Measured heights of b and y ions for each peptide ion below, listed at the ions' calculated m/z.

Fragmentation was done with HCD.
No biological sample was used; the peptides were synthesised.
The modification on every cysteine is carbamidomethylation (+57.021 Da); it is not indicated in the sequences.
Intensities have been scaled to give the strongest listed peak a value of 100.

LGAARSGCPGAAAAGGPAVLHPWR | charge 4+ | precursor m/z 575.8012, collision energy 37
171.113	16	b2
175.119	31	y1
199.108	12	y4 3+
242.150	8	b3
298.159	5	y4 2+
354.701	4	y5 2+
361.198	7	y2
387.190	7	b8 2+
404.235	5	y6 2+
435.716	9	b9 2+
458.251	100	y3
464.227	25	b10 2+
488.280	26	y8 2+
499.745	15	b11 2+
516.791	12	y9 2+
535.264	12	b12 2+
545.301	25	y10 2+
580.820	16	y11 2+
595.310	63	y4
613.342	5	b7
616.338	13	y12 2+
651.857	9	y13 2+
663.323	9	b16 2+
708.394	63	y5
747.368	7	b18 2+
773.372	48	b8
807.462	20	y6
878.500	12	y7
927.447	16	b10
970.500	11	b22 2+
975.552	9	y8
998.484	11	b11
1032.574	7	y9
1089.595	17	y10
1160.632	10	y11

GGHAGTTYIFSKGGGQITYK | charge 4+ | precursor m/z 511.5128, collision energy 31
147.113	17	y1
252.109	12	b3
310.176	16	y2
323.146	12	b4
380.168	8	b5
411.224	17	y3
412.219	2	y8 2+
476.267	34	y9 2+
481.215	10	b6
503.243	2	b10 2+
519.783	44	y10 2+
524.308	7	y4
582.263	28	b7
593.317	100	y11 2+
649.859	38	y12 2+
731.390	9	y13 2+
745.326	36	b8
766.409	9	y7
823.431	62	y8
858.410	8	b9
951.526	8	y9
1038.558	11	y10
1185.626	2	y11

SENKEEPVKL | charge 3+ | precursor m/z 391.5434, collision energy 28
132.102	16	y1
217.082	43	b2
228.663	41	y4 2+
260.197	100	y2
294.635	5	b5 2+
331.125	6	b3
359.156	4	b6 2+
359.265	17	y3
407.682	2	b7 2+
421.753	10	y7 2+
456.318	81	y4
459.220	8	b4
478.774	44	y8 2+
543.295	8	y9 2+
585.361	8	y5
588.262	27	b5
714.403	16	y6
717.305	11	b6
814.358	1	b7
842.498	3	y7
913.426	2	b8

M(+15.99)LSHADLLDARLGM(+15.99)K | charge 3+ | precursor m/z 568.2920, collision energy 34
147.113	32	y1
243.112	2	b4 2+
261.127	21	b2
294.148	2	y2
336.145	6	b6 2+
346.200	100	y6 2+
348.159	9	b3
351.170	6	y3
403.713	4	y7 2+
460.255	14	y8 2+
464.254	5	y4
485.218	5	b4
516.797	11	y9 2+
556.255	6	b5
574.311	8	y10 2+
609.829	18	y11 2+
620.311	3	b11 2+
671.282	26	b6
678.359	26	y12 2+
691.392	18	y6
705.364	9	b13 2+
721.875	31	y13 2+
778.417	4	y14 2+
784.366	19	b7
806.419	26	y7
897.450	2	b8
919.503	9	y8
1012.477	11	b9
1032.587	4	y9
1147.614	6	y10
1218.651	6	y11

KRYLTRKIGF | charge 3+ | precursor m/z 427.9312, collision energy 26
166.086	44	y1
223.108	26	y2
285.203	1	b2
361.221	3	y6 2+
409.753	3	b6 2+
464.287	2	y4
473.801	27	b7 2+
499.295	8	y8 2+
530.343	47	b8 2+
558.854	100	b9 2+
577.346	5	y9 2+
721.436	4	y6

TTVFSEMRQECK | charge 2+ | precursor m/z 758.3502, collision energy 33
147.113	16	y1
203.103	50	b2
302.171	17	b3
307.143	40	y2
426.197	2	y6 2+
436.186	3	y3
449.239	4	b4
490.718	3	y7 2+
534.234	10	y8 2+
564.245	5	y4
607.768	44	y9 2+
657.302	42	y10 2+
665.314	1	b6
685.297	3	b11 2+
707.826	14	y11 2+
720.346	12	y5
851.386	32	y6
952.456	6	b8
980.429	25	y7
1067.461	81	y8
1080.514	4	b9
1209.557	21	b10
1214.529	100	y9
1313.598	29	y10
1369.588	5	b11

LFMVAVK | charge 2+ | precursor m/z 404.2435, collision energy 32
147.113	47	y1
246.181	48	y2
261.160	32	b2
317.218	59	y3
347.701	1	y6 2+
392.200	2	b3
416.287	38	y4
547.327	100	y5
562.306	1	b5
661.374	3	b6
694.396	65	y6

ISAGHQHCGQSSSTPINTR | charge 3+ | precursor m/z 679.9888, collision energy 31
175.119	18	y1
201.123	15	b2
300.677	25	y5 2+
446.198	6	b8 2+
474.709	7	b9 2+
538.738	37	b10 2+
582.254	15	b11 2+
600.346	100	y5
625.770	13	b12 2+
701.394	27	y6
719.810	10	b14 2+
722.833	9	y13 2+
731.358	17	b7
788.426	54	y7
855.392	11	y15 2+
875.458	36	y8
883.903	17	y16 2+
919.422	32	y17 2+
932.424	6	b18 2+
962.490	51	y9
962.938	38	y18 2+
1147.570	17	y11
1444.660	8	y13

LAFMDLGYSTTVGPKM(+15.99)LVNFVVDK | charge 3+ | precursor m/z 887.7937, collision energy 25
147.113	3	y1
185.128	24	b2
262.140	3	y2
332.197	33	b3
361.208	5	y3
460.277	2	y4
463.237	5	b4
578.264	16	b5
653.365	2	y11 2+
681.876	6	y12 2+
691.348	10	b6
721.388	2	y6
748.370	5	b7
781.934	3	y14 2+
832.458	4	y15 2+
875.974	24	y16 2+
911.433	3	b8
957.506	25	y17 2+
986.016	100	y18 2+
1042.558	33	y19 2+
1100.072	66	y20 2+
1101.552	10	b20 2+
1165.592	35	y21 2+
1239.126	20	y22 2+
1274.645	6	y23 2+
1362.745	5	y12

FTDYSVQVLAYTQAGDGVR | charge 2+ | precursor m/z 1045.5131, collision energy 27
331.209	18	y3
364.150	14	b3
574.294	18	y6
702.353	15	y7
803.401	58	y8
841.373	17	b7
940.441	17	b8
966.464	66	y9
1037.501	77	y10
1150.585	100	y11
1249.654	43	y12
1377.712	66	y13
1476.781	24	y14
1563.812	15	y15